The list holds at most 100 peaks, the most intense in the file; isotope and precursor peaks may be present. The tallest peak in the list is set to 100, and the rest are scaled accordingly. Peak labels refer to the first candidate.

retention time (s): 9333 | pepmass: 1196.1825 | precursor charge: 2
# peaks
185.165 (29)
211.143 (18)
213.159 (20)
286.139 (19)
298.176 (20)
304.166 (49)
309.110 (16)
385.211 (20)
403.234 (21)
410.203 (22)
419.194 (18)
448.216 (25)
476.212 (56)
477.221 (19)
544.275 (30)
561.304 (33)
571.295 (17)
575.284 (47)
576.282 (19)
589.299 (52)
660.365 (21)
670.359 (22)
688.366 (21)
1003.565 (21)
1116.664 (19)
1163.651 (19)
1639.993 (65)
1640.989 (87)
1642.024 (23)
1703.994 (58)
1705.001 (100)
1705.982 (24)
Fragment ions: 1703.99 is y15, 213.16 is b2 +VI, 385.21 is b4 +GD, 589.30 is b6 +FG, 688.37 is b7 +V, 1116.66 is y10-CH4SO, 1163.65 is y10-NH3, 1639.99 is y15-CH4SO, 571.30 is b6-H2O, 670.36 is b7-H2O, 185.17 is a2, 561.30 is a6, 286.14 is IGD internal, 298.18 is PIS internal, 304.17 is FGV internal, 419.19 is DFGV internal, 1640.99 is y15-CH4SO iso1, 1705.00 is y15 iso1
Putative peptide: VIGDFGVPISILIM(ox)VLVDSFIK [about even]

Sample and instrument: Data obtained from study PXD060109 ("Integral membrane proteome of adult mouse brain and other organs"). The origin of the sample is Mus musculus. Conditions of this sample: genotype: wild type; material: spleen; extract: integral membrane fraction (carbonate-extracted); time: adult. Enzyme: trypsin.